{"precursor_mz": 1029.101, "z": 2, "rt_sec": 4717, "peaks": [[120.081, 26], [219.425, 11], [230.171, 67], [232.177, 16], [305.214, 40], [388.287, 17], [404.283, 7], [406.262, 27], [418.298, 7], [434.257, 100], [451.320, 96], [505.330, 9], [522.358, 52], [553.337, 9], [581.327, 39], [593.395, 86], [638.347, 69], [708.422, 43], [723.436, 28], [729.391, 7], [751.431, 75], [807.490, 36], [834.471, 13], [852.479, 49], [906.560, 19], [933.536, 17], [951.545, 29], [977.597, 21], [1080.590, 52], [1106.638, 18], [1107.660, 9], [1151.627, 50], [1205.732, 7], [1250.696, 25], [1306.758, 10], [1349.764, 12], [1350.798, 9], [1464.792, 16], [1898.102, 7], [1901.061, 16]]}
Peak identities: imm(F) 120.081, intact tag 305.214, a1+ 406.262, b1+ 434.257, y1+ 451.320, y2-NH3+ 505.330, y2+ 522.358, b2+ 581.327, y3+ 593.395, b3+ 638.347, y4+ 708.422, a4+ 723.436, b4+ 751.431, y5+ 807.490, b5-H2O+ 834.471, b5+ 852.479, y6+ 906.560, b6-H2O+ 933.536, b6+ 951.545, y7+ 977.597, b7+ 1080.590, y8+ 1106.638, b8+ 1151.627, b9+ 1250.696, y10+ 1306.758, b10+ 1349.764, b11+ 1464.792
Candidate: (+304.21)-EFGITVEAVVDAAK(+304.21) (probable)
Calculated monoisotopic mass: 2056.1702 Da; Share of listed intensity explained: 85%; Cleavages seen: 13 of 13; Observed mass: 2056.187 Da; Residues the ladder does not order: none

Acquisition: Material from Arabidopsis thaliana was analysed. Sample details: material: seedlings; medium: MS solid medium. Proteolysis: trypsin. The instrument was Q Exactive HF, and the fragmentation method was HCD.